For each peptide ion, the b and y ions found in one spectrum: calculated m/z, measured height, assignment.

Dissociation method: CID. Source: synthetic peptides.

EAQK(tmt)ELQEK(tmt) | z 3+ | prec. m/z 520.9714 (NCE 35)
201.09	30 [b2]
253.16	20 [y2(2+)]
317.19	120 [y3(2+)]
329.15	40 [b3]
343.71	50 [b4(2+)]
373.73	140 [y4(2+)]
376.28	370 [y1]
408.23	170 [b5(2+)]
438.26	30 [y5(2+)]
464.77	560 [b6(2+)]
505.32	880 [y2]
528.80	60 [b7(2+)]
593.32	180 [b8(2+)]
616.88	180 [y6(2+)]
633.38	1000 [y3]
680.91	70 [y7(2+)]
686.40	70 [b4]
716.43	10 [y8(2+)]
746.46	160 [y4]
815.45	60 [b5]
875.50	40 [y5]
928.53	50 [b6]

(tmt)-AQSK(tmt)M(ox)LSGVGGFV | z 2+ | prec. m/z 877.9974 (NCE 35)
301.21	95 [b1]
379.20	27 [y4]
429.27	81 [b2]
478.27	68 [y5]
516.30	68 [b3]
535.29	122 [y6]
567.34	95 [b6(2+)]
610.86	135 [b7(2+)]
622.32	95 [y7]
639.37	338 [b8(2+)]
688.90	716 [b9(2+)]
717.41	338 [b10(2+)]
727.90	81 [y12(2+)]
735.40	68 [y8]
745.92	676 [b11(2+)]
819.46	1000 [b12(2+)]
1020.59	68 [b5]
1133.68	108 [b6]
1220.71	95 [b7]
1239.70	68 [y10]
1277.73	27 [b8]
1326.73	68 [y11]
1376.80	27 [b9]
1454.79	68 [y12]

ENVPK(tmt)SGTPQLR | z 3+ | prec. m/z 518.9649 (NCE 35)
244.09	60 [b2]
257.16	30 [y4(2+)]
343.16	90 [b3]
399.24	170 [b5(2+)]
442.76	20 [b6(2+)]
471.27	30 [b7(2+)]
558.34	30 [y8(2+)]
606.87	1000 [y9(2+)]
614.36	30 [y5]
656.40	60 [y10(2+)]
671.38	40 [y6]
758.42	50 [y7]

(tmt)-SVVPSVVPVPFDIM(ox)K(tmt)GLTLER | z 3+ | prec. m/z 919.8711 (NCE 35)
317.20	167 [b1]
416.27	417 [b2]
515.34	1000 [b3]
653.39	667 [y9(2+)]
688.40	83 [y6]
699.42	83 [b5]
798.49	417 [b6]
832.97	583 [y12(2+)]
897.56	583 [b7]
931.03	250 [y14(2+)]
980.56	167 [y15(2+)]
1093.68	250 [b9]
1122.14	917 [y18(2+)]
1171.67	333 [y19(2+)]
1221.21	83 [y20(2+)]
1292.25	167 [b20(2+)]
1452.83	250 [b12]
1664.92	250 [y12]
1861.05	167 [y14]

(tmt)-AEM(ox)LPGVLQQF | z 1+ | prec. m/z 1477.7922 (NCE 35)
430.25	120 [b2]
535.29	10 [y4]
577.29	210 [b3]
690.37	590 [b4]
691.38	30 [y6]
787.42	50 [b5]
788.43	1000 [y7]
844.44	150 [b6]
901.51	160 [y8]
943.51	750 [b7]
1048.55	40 [y9]
1056.60	620 [b8]
1177.59	30 [y10]
1184.65	600 [b9]
1312.71	740 [b10]

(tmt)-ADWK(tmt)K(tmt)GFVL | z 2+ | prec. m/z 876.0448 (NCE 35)
301.21	30 [b1]
416.23	280 [b2]
575.39	30 [y6(2+)]
602.31	80 [b3]
658.92	160 [b5(2+)]
668.43	990 [y7(2+)]
687.43	210 [b6(2+)]
725.94	160 [y8(2+)]
760.96	1000 [b7(2+)]
792.52	110 [y5]
810.50	960 [b8(2+)]
959.57	80 [b4]
1149.78	60 [y6]
1335.86	290 [y7]
1450.88	60 [y8]

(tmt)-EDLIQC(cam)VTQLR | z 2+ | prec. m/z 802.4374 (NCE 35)
288.20	20 [y2]
359.21	170 [b1]
416.26	30 [y3]
452.74	10 [y7(2+)]
474.24	1000 [b2]
517.31	90 [y4]
587.32	470 [b3]
616.38	70 [y5]
700.41	470 [b4]
776.41	220 [y6]
828.47	320 [b5]
904.47	430 [y7]
988.50	190 [b6]
1017.55	320 [y8]
1087.57	170 [b7]
1130.64	850 [y9]
1188.61	90 [b8]
1245.66	260 [y10]
1316.67	90 [b9]
1429.76	100 [b10]